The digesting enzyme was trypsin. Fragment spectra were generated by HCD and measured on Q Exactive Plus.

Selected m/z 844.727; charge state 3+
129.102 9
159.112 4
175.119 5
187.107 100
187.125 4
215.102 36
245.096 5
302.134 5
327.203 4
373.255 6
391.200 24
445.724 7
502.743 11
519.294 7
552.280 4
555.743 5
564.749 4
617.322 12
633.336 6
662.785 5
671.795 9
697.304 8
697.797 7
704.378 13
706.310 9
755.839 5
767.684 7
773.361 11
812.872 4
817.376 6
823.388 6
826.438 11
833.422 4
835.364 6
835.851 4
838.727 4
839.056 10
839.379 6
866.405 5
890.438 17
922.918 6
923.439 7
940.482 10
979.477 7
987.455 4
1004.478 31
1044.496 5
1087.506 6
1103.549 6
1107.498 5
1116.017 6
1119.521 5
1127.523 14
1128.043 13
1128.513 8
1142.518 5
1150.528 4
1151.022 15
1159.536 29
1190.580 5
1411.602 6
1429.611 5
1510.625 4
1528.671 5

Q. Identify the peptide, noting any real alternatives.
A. DVSGSELNHSTNTSVNGEANKPM(+15.99)K (0.99)

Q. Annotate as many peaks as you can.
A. a2 187.11, b2 215.10, y9 1004.48, y22^2 1159.54, y3 391.20, y8 890.44, y22-17^2 1151.02, y6 704.38, y22^3 773.36, y8-64 826.44, y9^2 502.74, y9-64 940.48, precursor-17^3 839.06, b13^2 671.80, y1-18 129.10, b14-18^2 706.31, y18^2 979.48, y4 519.29, y8^2 445.72, y20^2 1087.51, y21^2 1116.02, precursor-64^3 823.39, y5 633.34, b14-18 1411.60, y10 1103.55, b11-17^2 555.74, b3 302.13, b15 1528.67, y21-17^2 1107.50, b14 1429.61, internal-PM(+15.99) 245.10, b13-18^2 662.79, b15-18^2 755.84, y11 1190.58, y3-64 327.20, y10^2 552.28, y22-18^2 1150.53, y7 833.42, y9-17 987.46, precursor-18^3 838.73